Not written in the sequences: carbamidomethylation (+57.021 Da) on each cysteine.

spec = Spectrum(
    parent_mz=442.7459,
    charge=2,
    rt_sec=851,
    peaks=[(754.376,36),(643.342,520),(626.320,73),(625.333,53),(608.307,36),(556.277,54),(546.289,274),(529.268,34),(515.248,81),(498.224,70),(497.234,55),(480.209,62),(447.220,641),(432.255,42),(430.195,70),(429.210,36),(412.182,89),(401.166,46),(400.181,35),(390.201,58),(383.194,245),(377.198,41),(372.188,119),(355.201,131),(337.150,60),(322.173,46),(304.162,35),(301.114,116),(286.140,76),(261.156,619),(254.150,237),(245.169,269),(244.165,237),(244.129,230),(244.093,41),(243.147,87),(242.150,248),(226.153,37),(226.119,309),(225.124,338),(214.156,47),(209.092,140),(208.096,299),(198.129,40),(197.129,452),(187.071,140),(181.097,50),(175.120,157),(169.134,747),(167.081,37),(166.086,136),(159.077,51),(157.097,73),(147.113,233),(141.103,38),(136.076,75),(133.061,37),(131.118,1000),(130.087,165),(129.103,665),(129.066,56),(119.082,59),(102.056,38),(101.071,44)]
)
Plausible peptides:
1) IQPVGENK, 99%
Calculated mass: 883.4763 Da
Matched intensity: 51%
Cleavages seen: 6 of 7
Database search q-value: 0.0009
Order not shown by the fragments: I1-Q2
Fragment assignments: {"y1": 147.113, "y2": 261.156, "y3": 390.201, "y4": 447.220, "y5": 546.289, "y6": 643.342, "y6++": 322.173, "b2": 242.150, "y1-H2O": 129.103, "y1-NH3": 130.087, "y2-H2O": 243.147, "y2-NH3": 244.129, "y3-H2O": 372.188, "y4-H2O": 429.210, "y4-NH3": 430.195, "y5-NH3": 529.268, "y6-H2O": 625.333, "y6-NH3": 626.320, "y7-NH3": 754.376, "y7-H2O++": 377.198, "b2-NH3": 225.124, "a2": 214.156, "internal-PVG": 254.150, "internal-VGE": 286.140, "internal-GEN": 301.114, "internal-PVGE": 383.194, "internal-VGEN": 400.181, "internal-PVGEN": 497.234, "immonium Q": 101.071, "immonium E": 102.056}

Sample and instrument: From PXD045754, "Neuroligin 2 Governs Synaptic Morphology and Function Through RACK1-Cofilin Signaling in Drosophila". Material from Drosophila melanogaster was analysed. The study asks how Drosophila Neuroligin 2 (DNlg2) controls F-actin assembly at the neuromuscular junction. Mass spectrometry was used to find DNlg2-interacting proteins. One experiment used GFP-Trap pull-down of EGFP-tagged DNlg2 against a GFP-only control. The other used GST pull-downs of the extracellular and intracellular DNlg2 fragments incubated with adult fly head lysate. Conditions of this sample: extract: affinity pull-down. Proteins were cut into peptides with trypsin. Fragmentation: HCD; instrument: Q Exactive.